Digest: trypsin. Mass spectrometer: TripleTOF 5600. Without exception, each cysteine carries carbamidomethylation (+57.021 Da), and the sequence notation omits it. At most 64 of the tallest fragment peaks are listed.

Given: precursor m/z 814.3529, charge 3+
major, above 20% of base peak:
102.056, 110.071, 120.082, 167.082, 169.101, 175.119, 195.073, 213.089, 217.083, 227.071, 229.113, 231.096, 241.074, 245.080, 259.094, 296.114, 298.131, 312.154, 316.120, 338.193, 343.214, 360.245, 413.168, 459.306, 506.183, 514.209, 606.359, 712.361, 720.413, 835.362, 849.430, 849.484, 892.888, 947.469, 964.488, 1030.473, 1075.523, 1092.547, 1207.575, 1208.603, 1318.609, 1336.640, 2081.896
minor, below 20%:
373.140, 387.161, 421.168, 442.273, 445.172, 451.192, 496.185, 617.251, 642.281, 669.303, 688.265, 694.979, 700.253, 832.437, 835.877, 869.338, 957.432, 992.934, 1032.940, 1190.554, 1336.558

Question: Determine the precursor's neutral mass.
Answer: Taking the proton mass 1.00728 off the m/z and then multiplying by 3 gives 2440.037 Da.

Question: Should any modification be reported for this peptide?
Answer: No, none to report.

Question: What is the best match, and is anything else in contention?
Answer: EETPAEDEGFEDQDENFVGKR
Posterior probability: 0.99
Other contenders: none

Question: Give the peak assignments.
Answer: 175.119 y1 | 459.306 y4 | 720.413 y6 | 964.488 y8 | 1092.547 y9 | 1207.575 y10 | 892.888 y15 2+ | 992.934 y17 2+ | 2081.896 y18 | 259.094 b2 | 343.214 y3-NH3 | 442.273 y4-NH3 | 832.437 y7-NH3 | 947.469 y8-NH3 | 1075.523 y9-NH3 | 1190.554 y10-NH3 | 1318.609 y11-H2O | 1032.940 y18-NH3 2+ | 102.056 a1 | 231.096 a2 | 373.140 internal EDQ | 413.168 internal PAED | 120.082 F immonium